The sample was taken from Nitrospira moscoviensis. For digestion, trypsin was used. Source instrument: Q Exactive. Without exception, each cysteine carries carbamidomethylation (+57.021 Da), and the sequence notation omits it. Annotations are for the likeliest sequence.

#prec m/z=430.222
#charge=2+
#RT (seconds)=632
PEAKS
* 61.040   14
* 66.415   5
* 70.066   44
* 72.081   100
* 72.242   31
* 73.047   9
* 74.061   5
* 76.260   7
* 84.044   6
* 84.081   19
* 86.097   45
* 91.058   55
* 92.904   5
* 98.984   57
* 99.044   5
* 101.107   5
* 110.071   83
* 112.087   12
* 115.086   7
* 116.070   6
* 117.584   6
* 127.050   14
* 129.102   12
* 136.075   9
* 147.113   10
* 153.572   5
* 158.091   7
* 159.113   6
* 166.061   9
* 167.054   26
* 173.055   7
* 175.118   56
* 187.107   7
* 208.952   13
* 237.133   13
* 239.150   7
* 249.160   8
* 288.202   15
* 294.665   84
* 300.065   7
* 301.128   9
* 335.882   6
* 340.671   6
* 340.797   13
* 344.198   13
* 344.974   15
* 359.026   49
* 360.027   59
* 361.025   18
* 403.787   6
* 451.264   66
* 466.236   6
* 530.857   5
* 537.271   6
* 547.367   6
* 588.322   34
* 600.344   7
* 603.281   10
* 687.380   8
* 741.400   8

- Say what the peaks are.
  - 175.118: y1 +R
- 288.202: y2 +I
- 451.264: y3 +Y
- 588.322: y4 +H
- 294.665: y4(2+)
- 344.198: y5(2+) +V
- 173.055: b2 +GD
- 158.091: y1-NH3
- 237.133: int. VH
- 301.128: int. HY
- 72.081: Imm-V
- 86.097: Imm-L/I
- 110.071: Imm-H
- 112.087: Imm-R-NH3
- 136.075: Imm-Y

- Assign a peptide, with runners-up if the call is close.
  1) GDVHYIR, probability 98%

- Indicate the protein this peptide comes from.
  Protein YrdA (yrdA, A0A0K2G6T3), residues 56 to 62.